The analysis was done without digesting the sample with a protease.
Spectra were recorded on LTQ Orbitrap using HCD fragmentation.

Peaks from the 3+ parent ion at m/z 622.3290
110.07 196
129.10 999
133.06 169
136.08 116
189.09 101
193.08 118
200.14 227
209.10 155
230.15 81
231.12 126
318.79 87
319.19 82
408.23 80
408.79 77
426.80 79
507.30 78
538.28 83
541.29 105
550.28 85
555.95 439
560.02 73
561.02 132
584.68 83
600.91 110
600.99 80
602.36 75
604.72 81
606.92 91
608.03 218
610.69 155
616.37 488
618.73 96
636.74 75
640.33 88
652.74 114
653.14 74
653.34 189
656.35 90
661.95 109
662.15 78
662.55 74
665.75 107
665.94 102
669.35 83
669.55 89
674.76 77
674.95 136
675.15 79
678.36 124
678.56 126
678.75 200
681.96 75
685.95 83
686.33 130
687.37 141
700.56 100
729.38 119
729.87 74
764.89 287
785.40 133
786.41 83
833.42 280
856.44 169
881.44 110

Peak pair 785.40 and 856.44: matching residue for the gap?
A residue mass of 71.04, that of alanine (A), matches the observed gap of 71.04.

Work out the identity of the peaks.
193.08 = y2+, 686.33 = y6+, 785.40 = y7+, 856.44 = y8+, 729.38 = y14++, 764.89 = y15++, 833.42 = y16++, 555.95 = y16+++, 200.14 = b2+, 408.23 = b4+, 507.30 = b5+, 881.44 = b9+, 319.19 = b3-H2O+, 110.07 = H immonium, 136.08 = Y immonium

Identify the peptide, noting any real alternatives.
AKHAVSEGTKAVTKYTSS, confident